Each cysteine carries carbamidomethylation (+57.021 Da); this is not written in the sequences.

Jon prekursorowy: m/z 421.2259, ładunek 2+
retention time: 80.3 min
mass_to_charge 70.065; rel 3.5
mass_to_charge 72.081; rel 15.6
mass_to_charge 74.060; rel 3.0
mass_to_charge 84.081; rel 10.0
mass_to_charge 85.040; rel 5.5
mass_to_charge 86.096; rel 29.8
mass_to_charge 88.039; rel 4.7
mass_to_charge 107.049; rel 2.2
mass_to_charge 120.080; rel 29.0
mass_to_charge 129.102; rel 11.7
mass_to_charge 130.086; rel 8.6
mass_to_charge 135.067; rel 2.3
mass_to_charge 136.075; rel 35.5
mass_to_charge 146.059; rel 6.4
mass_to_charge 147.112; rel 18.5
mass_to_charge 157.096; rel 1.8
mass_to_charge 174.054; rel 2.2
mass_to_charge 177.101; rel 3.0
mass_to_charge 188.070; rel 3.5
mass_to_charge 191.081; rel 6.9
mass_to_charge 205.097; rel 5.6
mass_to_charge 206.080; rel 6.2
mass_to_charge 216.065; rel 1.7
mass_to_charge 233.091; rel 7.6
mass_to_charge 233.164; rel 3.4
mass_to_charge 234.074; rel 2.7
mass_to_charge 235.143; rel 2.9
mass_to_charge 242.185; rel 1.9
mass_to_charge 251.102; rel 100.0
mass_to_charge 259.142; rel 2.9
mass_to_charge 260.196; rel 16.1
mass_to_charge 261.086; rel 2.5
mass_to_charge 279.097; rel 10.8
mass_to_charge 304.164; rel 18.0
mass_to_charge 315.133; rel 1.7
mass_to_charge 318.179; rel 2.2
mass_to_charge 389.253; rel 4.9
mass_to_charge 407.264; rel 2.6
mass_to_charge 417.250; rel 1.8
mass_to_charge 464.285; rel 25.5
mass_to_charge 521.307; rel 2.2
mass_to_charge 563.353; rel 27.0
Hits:
1. DYVGFIK 0.99
Mods: none
Molecular formula: C41H60N8O11
Intensity explained: 85%
Stretches of unproven order: D1-Y2
Fragment assignments:
251.102: a2
136.075: Y immonium
86.096: L/I immonium
120.080: F immonium
563.353: y5
464.285: y4
147.112: y1
304.164: internal-VGF
260.196: y2
72.081: V immonium
129.102: y1-H2O
279.097: b2
84.081: K-NH3 immonium
130.086: y1-NH3
205.097: internal-GF
389.253: y3-H2O
88.039: a1
177.101: internal-GF-CO
407.264: y3
261.086: b2-H2O
318.179: internal-GFI
242.185: y2-H2O
417.250: internal-VGFI
157.096: internal-VG

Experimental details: organism=Mytilus edulis. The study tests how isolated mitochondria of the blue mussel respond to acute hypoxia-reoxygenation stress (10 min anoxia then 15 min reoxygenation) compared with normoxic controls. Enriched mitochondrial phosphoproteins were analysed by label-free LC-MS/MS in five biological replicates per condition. Conditions of this sample: material: digestive gland mitochondria; extract: phosphoprotein enrichment; treatment: normoxic control. The protease used was trypsin. Acquisition instrument: Q Exactive.